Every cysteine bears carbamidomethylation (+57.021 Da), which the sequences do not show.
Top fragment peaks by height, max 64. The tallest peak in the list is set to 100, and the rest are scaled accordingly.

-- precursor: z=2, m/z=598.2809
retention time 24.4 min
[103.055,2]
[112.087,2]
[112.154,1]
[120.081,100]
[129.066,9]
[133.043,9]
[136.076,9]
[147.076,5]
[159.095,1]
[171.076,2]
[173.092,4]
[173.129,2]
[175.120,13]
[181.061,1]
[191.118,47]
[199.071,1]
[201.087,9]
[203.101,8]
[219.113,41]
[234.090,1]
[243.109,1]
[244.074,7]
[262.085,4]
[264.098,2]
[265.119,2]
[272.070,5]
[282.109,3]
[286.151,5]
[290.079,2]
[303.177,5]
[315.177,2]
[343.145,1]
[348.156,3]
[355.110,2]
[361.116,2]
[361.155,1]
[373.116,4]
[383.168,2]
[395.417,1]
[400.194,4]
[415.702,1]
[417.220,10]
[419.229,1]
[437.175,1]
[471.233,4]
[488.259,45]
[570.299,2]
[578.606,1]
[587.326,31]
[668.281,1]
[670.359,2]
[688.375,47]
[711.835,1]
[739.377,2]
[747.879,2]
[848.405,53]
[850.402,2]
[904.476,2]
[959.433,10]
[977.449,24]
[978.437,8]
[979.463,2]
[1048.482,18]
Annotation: 175.120 [y1], 303.177 [y2], 417.220 [y3], 488.259 [y4], 587.326 [y5], 688.375 [y6], 848.405 [y7], 977.449 [y8], 1048.482 [y9], 219.113 [b2], 348.156 [b3], 286.151 [y2-NH3], 400.194 [y3-NH3], 471.233 [y4-NH3], 570.299 [y5-NH3], 670.359 [y6-H2O], 415.702 [y7-H2O²⁺], 959.433 [y8-H2O], 191.118 [a2], 173.092 [internal AE-CO], 201.087 [internal AE], 234.090 [internal CT-CO], 243.109 [internal NQ], 244.074 [internal CT-H2O], 262.085 [internal CT], 272.070 [internal EC-H2O], 290.079 [internal EC], 343.145 [internal CTV-H2O], 361.116 [internal AEC], 361.155 [internal CTV], 112.087 [imm. R-NH3], 120.081 [imm. F], 133.043 [imm. C(cam)]
What it could be:
1) FAECTVANQR (prob. 0.99)
Mods: only the fixed ones
Formula: C49H78N16O17S
Calculated mass: 1194.5452 Da
Precursor error: +1.7 ppm
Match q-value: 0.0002
Source protein: TldD/PmbA (TPE_1904, S6A0U9)
Measured neutral mass: 1194.547 Da
Residues the ladder does not order: none

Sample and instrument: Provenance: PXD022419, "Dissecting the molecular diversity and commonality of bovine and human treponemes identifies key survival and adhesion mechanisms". Recorded for this sample: organism: Treponema pedis; material: cell pellet. Digest: trypsin. Mass spectrometer used: Q Exactive.